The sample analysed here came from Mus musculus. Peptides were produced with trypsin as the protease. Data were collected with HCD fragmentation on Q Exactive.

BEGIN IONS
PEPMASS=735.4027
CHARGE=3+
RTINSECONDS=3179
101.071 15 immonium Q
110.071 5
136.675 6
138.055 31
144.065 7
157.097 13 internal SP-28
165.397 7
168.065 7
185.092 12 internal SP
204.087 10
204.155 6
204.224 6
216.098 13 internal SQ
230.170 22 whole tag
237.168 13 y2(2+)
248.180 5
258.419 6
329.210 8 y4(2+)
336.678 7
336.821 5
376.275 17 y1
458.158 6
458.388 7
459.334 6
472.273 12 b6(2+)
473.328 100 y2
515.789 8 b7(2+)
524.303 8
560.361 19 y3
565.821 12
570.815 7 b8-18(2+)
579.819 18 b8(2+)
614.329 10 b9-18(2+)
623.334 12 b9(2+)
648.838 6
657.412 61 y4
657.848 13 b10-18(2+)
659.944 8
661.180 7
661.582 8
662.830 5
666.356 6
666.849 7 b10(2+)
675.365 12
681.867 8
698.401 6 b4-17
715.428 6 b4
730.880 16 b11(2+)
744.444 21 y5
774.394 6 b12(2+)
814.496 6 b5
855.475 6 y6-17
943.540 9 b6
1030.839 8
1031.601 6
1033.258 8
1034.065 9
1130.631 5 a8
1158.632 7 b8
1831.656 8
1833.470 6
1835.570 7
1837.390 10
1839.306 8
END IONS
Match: (tmt)-RETVVESQSSQSPSPK(tmt) - 99%
Mods: a TMT 6/10/11-plex tag on the N-terminus and a TMT 6/10/11-plex tag on K16
Molecular formula: C87[13C]8H160N24[15N]2O33
Error: +0.6 ppm
Share of listed intensity explained: 63%
Cleavages seen: 12 of 15
Protein: MKIAA3013 protein (Scaf11, Q6ZPE9)
Measured neutral mass: 2203.186 Da